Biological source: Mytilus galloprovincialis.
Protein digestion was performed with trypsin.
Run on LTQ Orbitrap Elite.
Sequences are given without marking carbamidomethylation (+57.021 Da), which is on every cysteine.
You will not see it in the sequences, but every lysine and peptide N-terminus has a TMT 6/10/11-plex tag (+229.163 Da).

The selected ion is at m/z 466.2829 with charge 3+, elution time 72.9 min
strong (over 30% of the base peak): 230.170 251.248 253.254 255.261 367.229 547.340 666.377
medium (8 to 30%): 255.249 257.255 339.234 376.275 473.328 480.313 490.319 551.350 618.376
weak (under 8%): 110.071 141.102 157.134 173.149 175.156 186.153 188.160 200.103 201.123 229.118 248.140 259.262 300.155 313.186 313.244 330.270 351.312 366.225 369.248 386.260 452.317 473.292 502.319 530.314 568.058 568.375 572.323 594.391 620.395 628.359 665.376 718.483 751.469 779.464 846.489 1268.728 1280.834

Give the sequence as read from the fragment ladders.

The precursor ion at m/z 466.2829 carries charge 3+, so its neutral mass is 1395.827 Da.

y series, reading in from the C-terminus, initial value water plus a proton (19.018):
y1 376.275: +357.257 = K(+229.16)
y2 490.319: +114.044 = N
y3 547.340: +57.021 = G
y4 618.376: +71.036 = A
y6 846.489: +228.113 = a mass that would fit D + L/I, or E + V, or M + P
The gap from the last y ion to the whole peptide (MH+) is 550.35, which corresponds to a gap, left open

b series, N-terminal residue first, counted from a proton (1.007):
b1 367.229: +366.222 = H with the terminal +229.16
b2 480.313: +113.084 = L/I
b3 551.350: +71.037 = A
b4 666.377: +115.027 = D
b5 779.464: +113.087 = L/I

The sequence assigned to this spectrum is HIADLAGNK, and its computed mass is 1395.824 Da. Telling L from I takes more than these masses.

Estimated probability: 0.99
Fragment assignments: 110.071 is immonium H, 201.123 is int(DL-CO), 229.118 is int(DL), 230.170 is intact tag, 300.155 is int(IAD), 339.234 is a1, 367.229 is b1, 376.275 is y1, 452.317 is a2, 473.292 is y2-NH3, 480.313 is b2, 490.319 is y2, 530.314 is y3-NH3, 547.340 is y3, 551.350 is b3, 618.376 is y4, 666.377 is b4, 751.469 is a5, 779.464 is b5, 846.489 is y6